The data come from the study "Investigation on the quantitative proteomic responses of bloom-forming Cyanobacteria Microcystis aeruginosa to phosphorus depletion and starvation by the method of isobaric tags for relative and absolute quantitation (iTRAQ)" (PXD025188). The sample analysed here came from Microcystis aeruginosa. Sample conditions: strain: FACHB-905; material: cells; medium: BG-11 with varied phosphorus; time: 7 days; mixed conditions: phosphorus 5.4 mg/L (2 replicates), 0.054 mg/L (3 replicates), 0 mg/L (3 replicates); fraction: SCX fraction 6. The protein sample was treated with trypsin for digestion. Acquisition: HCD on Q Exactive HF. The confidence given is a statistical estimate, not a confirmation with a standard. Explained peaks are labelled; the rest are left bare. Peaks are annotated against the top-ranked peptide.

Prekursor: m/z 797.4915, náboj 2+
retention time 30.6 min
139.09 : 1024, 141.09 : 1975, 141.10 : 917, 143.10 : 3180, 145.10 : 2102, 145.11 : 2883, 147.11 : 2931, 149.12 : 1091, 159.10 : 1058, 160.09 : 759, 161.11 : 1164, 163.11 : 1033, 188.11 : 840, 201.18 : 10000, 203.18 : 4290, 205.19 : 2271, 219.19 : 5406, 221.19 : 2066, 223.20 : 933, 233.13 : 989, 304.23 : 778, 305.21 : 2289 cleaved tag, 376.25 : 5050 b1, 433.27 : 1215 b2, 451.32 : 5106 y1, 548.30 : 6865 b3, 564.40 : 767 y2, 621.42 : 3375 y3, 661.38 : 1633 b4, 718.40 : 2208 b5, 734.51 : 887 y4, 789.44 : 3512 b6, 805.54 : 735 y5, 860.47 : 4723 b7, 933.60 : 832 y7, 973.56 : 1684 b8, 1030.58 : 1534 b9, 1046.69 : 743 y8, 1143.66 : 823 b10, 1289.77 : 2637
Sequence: [iTRAQ8plex]-AGDLGAAIGLK[iTRAQ8plex]
P(correct): 0.99
Molecular formula: C57[13C]14H124N18[15N]2O20 | Share of listed intensity explained: 47% | Bonds covered: 10 of 10 | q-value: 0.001 | Source protein: Elongation factor G (fus, B0JSE1) | Organism: Microcystis aeruginosa | Observed mass: 1592.968 Da